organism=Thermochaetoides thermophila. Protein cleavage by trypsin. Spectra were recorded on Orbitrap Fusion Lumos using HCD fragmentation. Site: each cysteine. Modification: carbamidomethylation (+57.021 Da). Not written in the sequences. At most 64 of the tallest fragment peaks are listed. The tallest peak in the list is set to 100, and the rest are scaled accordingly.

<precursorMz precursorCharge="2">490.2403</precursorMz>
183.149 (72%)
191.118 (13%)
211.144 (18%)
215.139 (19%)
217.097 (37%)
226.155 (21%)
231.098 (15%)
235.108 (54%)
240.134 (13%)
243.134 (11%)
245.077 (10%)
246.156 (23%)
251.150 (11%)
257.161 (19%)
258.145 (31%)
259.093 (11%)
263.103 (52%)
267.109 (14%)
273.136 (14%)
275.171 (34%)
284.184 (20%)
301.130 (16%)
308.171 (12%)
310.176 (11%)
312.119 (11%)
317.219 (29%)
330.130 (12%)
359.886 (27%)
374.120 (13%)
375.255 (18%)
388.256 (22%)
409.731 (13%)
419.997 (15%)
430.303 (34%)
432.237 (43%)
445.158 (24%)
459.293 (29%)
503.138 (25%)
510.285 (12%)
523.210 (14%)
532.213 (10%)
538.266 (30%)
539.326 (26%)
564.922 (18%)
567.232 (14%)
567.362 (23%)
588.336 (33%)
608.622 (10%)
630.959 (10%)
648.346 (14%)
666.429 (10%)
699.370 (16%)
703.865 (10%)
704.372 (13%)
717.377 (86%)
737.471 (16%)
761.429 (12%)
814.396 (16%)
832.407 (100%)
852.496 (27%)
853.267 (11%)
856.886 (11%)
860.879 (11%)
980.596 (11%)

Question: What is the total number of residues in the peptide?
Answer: A total of 8 residues.

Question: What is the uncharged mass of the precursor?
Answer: Neutral mass: 978.466 Da; formula: (m/z − 1.00728) × 2.

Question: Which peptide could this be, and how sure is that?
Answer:
1. FDEEAIQK, probability 0.99

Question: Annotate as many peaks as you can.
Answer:
832.41 y7
717.38 y6
235.11 a2
263.10 b2
275.17 y2
588.34 y5
258.15 y2-17
459.29 y4
445.16 internal DEEA
388.26 y3
257.16 y2-18
814.40 y7-18
699.37 y6-18
374.12 internal DEE
330.13 internal EEA
312.12 internal EEA-18
Apparently also in the isolation window: APIEEEHEHYHPKDAVHLGLK [z=5] - y3 317.22, y4 430.30, y5 567.36, y6 666.43, y7 737.47, y8 852.50, y9 980.60